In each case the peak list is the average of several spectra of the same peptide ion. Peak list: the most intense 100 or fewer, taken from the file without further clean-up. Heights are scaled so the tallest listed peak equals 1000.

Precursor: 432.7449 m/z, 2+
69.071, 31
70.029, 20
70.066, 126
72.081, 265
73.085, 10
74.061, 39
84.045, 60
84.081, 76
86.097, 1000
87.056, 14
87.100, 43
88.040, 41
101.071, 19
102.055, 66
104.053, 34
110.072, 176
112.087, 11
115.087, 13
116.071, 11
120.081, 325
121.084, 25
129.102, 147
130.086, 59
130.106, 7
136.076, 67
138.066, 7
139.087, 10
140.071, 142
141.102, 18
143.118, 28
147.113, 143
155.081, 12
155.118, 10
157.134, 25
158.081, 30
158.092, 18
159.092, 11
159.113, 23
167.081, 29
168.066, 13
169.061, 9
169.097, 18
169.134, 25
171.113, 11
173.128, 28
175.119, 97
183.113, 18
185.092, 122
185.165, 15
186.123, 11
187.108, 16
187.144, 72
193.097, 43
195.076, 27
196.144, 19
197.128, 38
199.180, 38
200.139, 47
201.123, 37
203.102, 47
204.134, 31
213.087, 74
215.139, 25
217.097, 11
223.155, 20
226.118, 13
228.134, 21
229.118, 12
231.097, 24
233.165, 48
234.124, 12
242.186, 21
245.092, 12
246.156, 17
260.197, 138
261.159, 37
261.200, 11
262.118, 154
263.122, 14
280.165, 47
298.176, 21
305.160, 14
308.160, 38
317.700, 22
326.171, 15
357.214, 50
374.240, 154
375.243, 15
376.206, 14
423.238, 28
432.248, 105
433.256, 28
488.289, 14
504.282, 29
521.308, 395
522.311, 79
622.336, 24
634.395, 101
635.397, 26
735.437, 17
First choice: ETIFNLK
Match probability: 99%
Other candidates: none found
Molecular formula: C40H65N9O12; Calculated mass: 863.4753 Da; Intensity explained: 62%; Bond coverage: 6 of 6; Protein match: Ribosomal RNA large subunit methyltransferase M (rlmM, P0ADR6); Species: Escherichia coli
Matched peaks: imm. T = 74.061, imm. E-H2O = 84.045, imm. K-NH3 = 84.081, imm. L/I = 86.097, imm. N = 87.056, imm. L/I isotope = 87.100, a1+ = 102.055, imm. F = 120.081, imm. F isotope = 121.084, y1-H2O+ = 129.102, y1-NH3+ = 130.086, y1-H2O+ isotope = 130.106, y1+ = 147.113, internal TI-CO = 187.144, internal TI-H2O = 197.128, internal NL-CO = 200.139, a2+ = 203.102, b2-H2O+ = 213.087, internal TI = 215.139, internal NL = 228.134, b2+ = 231.097, internal FN-CO = 234.124, y2-H2O+ = 242.186, y2+ = 260.197, y4++ = 261.159, y2+ isotope = 261.200, internal FN = 262.118, internal FN isotope = 263.122, y5++ = 317.700, b3-H2O+ = 326.171, y3-NH3+ = 357.214, y3+ = 374.240, y3+ isotope = 375.243, internal IFNL = 488.289, y4-NH3+ = 504.282, y4+ = 521.308, y4+ isotope = 522.311, y5+ = 634.395, y5+ isotope = 635.397, y6+ = 735.437

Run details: The biological material was derived from Escherichia coli. Fragmentation method: HCD.